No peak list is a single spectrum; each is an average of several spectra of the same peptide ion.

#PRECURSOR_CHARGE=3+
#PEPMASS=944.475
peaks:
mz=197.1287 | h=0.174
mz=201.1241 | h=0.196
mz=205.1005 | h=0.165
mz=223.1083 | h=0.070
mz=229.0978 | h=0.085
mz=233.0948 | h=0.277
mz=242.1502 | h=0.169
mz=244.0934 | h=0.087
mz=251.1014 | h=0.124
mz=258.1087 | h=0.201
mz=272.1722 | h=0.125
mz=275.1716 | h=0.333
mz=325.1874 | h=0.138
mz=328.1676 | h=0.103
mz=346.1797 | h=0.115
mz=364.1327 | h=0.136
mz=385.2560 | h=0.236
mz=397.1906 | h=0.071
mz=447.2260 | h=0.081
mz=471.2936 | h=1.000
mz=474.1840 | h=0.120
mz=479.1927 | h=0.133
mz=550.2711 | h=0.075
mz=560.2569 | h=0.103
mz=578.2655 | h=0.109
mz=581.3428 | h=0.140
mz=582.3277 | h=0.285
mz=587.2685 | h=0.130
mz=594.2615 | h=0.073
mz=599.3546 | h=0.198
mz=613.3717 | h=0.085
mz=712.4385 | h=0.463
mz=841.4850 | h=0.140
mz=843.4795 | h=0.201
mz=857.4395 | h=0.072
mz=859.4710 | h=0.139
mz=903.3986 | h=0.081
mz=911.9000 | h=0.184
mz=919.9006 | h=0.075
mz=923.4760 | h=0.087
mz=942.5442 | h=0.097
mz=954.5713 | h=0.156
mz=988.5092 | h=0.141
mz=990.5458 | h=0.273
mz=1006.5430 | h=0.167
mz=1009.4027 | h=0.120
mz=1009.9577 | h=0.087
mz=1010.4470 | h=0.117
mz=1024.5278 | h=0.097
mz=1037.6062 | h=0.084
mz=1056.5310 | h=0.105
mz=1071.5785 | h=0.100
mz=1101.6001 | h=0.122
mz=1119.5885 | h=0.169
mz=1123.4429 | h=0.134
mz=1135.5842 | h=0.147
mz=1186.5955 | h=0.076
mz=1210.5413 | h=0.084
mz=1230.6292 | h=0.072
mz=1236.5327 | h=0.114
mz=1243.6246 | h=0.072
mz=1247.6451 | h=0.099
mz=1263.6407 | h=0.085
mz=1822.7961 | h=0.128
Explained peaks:
205.1005 → a2
233.0948 → b2
272.1722 → y2
328.1676 → b3-H2O
346.1797 → b3
385.2560 → y3
613.3717 → y5
712.4385 → y6
841.4850 → y7
857.4395 → b7
954.5713 → y8
1024.5278 → y17-CH4SO²⁺
1037.6062 → y9-CH4SO
1056.5310 → y17²⁺
1071.5785 → b9
1101.6001 → y9
1186.5955 → b10
1243.6246 → y20²⁺
Proposed sequence: TMLFNIHTLDWDDKM[Oxidation]LEVLDIPR (firm, 99%)
Modified residues: oxidation on M15
Calculated mass: 2830.4034 Da
Explained intensity: 27%
Taxon: Escherichia coli

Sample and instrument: The material is from Escherichia coli. Dissociation method: HCD.